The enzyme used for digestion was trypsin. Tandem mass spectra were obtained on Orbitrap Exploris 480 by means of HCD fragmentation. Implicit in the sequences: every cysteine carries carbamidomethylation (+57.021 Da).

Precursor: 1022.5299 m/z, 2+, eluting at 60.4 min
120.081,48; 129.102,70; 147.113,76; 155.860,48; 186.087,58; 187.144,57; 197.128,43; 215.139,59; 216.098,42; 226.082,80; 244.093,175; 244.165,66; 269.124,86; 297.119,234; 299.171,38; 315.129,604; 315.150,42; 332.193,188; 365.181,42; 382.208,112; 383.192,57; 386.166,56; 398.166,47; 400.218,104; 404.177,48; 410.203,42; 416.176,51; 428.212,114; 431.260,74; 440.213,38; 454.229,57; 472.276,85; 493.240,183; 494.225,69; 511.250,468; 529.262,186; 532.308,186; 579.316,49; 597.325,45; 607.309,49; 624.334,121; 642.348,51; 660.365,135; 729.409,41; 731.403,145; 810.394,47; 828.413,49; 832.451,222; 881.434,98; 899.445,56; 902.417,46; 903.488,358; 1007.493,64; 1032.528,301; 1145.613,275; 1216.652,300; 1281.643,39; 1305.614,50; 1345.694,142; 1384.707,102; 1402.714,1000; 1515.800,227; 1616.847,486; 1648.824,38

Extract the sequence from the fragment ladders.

Precursor m/z 1022.5299 at 2+ works out to 2043.045 Da neutral mass.

y series (read from the C-terminus; start 19.018, water plus a proton):
y1 147.113: +128.095 = K
y3 332.193: +185.080 = a gap consistent with A + N, or G + Q
y4 431.260: +99.067 = V
y5 532.308: +101.048 = T
y6 660.365: +128.057 = Q
y7 731.403: +71.038 = A
y8 832.451: +101.048 = T
y9 903.488: +71.037 = A
y10 1032.528: +129.040 = E
y11 1145.613: +113.085 = L/I
y12 1216.652: +71.039 = A
y13 1345.694: +129.042 = E
y14 1402.714: +57.020 = G
y15 1515.800: +113.086 = L/I
y16 1616.847: +101.047 = T
Whole peptide (MH+) minus the last y ion: 427.21 = a gap, not read here

Series: b; read from: N-terminus; start: a proton (1.007):
b2 244.093: +243.086 = a gap consistent with D + Q, or E + N, or G + W
b3 315.129: +71.036 = A
b4 428.212: +113.083 = L/I
b5 529.262: +101.050 = T
b6 642.348: +113.086 = L/I
b ion 828.413: +186.065 = a gap consistent with W, or A + D, or E + G
b ion 899.445: +71.032 = A

Reading, N- to C-terminus: (243.086 Da)ALTLGEALEATAQTV(185.080 Da)K (unresolved stretches are given as masses). L stands for leucine or isoleucine, which have the same mass.

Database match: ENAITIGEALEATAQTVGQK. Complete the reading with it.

The gap of 243.086 is EN, calculated 243.086.
The gap of 185.080 is GQ, calculated 185.080.
The peptide's calculated mass is 2043.048 Da.

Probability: 99%
Ion assignments: 147.113 [y1], 332.193 [y3], 431.260 [y4], 532.308 [y5], 660.365 [y6], 731.403 [y7], 832.451 [y8], 903.488 [y9], 1032.528 [y10], 1145.613 [y11], 1216.652 [y12], 1345.694 [y13], 1402.714 [y14], 1515.800 [y15], 1616.847 [y16], 244.093 [b2], 315.129 [b3], 428.212 [b4], 529.262 [b5], 642.348 [b6], 828.413 [b8], 899.445 [b9], 129.102 [y1-H2O], 226.082 [b2-H2O], 297.119 [b3-H2O], 410.203 [b4-H2O], 511.250 [b5-H2O], 624.334 [b6-H2O], 810.394 [b8-H2O], 881.434 [b9-H2O], 216.098 [a2], 400.218 [a4], 186.087 [internal-NA], 187.144 [internal-IT-CO], 197.128 [internal-IT-H2O], 215.139 [internal-IT], 299.171 [internal-NAI]